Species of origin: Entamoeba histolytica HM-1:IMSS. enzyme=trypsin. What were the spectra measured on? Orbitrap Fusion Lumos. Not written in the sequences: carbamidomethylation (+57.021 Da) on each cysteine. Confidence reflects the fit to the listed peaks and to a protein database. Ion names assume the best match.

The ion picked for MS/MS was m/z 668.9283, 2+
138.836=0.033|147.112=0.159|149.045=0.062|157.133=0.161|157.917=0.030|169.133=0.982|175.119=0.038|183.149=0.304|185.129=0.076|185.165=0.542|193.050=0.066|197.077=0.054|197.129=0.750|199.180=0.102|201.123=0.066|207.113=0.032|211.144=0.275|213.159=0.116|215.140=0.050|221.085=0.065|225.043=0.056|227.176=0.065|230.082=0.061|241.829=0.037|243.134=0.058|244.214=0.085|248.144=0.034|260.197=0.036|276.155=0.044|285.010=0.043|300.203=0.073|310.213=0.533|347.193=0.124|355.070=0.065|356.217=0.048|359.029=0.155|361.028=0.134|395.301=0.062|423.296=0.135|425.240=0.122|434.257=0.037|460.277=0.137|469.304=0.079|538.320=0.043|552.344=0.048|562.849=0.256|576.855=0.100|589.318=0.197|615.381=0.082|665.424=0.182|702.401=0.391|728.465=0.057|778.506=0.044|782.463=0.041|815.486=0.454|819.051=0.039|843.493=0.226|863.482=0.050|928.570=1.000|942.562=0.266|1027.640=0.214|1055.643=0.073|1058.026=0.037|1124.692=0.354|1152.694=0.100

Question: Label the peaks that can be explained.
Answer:
y1 +K	147.112
y2 +E	276.155
y3 +A	347.193
y4 +I	460.277
y5 +E	589.318
y6 +L	702.401
y7 +I	815.486
y8 +L	928.570
y9 +V	1027.640
y10 +P	1124.692
y10(2+)	562.849
b2 +LV	213.159
b3 +P	310.213
a2	185.165
internal-IA-28	157.133
internal-VP-28	169.133
internal-IA	185.129
internal-VP	197.129
internal-LI-28	199.180
internal-LE-28	215.140
internal-LI	227.176
internal-LE	243.134
internal-ILE	356.217
internal-PVLI	423.296
internal-LILE	469.304
internal-PVLILE	665.424

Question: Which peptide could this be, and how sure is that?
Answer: LVPVLILEIAEK (prob. 0.99)

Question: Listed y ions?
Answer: y1, y2, y3, y4, y5, y6, y7, y8, y9 and y10.

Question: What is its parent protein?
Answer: Uncharacterized protein (EHI_035430, C4LXX4), residues 361 to 372.